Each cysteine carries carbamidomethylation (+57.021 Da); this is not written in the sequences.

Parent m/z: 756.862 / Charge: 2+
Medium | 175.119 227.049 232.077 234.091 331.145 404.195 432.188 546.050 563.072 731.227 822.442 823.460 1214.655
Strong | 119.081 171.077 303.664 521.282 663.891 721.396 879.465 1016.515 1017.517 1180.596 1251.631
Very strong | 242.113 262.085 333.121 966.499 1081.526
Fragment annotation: 175.119: y1 +R | 521.282: y4 +QAF | 721.396: y6 +TV | 822.442: y7 +T | 879.465: y8 +G | 966.499: y9 +S | 1081.526: y10 +D | 1180.596: y11 +V | 1251.631: y12 +A | 262.085: b2 +TC | 333.121: b3 +A | 432.188: b4 +V | 234.091: a2 | 404.195: a4 | 232.077: int. CA | 331.145: int. CAV
Top candidate: TCAVDSGTTVQAFR - very strong, 99%
Mods: only the fixed ones; Elemental formula: C62H101N19O23S; Theoretical neutral mass: 1511.7038 Da; Measured neutral mass: 1511.709 Da; Residues the ladder does not order: T1-C2, T9-V10, Q11-F13

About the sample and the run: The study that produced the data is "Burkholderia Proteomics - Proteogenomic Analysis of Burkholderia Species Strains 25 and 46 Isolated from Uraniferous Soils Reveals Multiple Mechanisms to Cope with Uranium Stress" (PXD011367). organism=Burkholderia sp. H5.7(2011). Conditions of this sample: strain: SRS-46; genome: SAMN08567954; material: cells; treatment: untreated (no uranium); dose: 0 µM uranium; time: 1 day; medium: 4 M medium with 0.04% yeast extract. Protein cleavage by trypsin. Run on Q Exactive.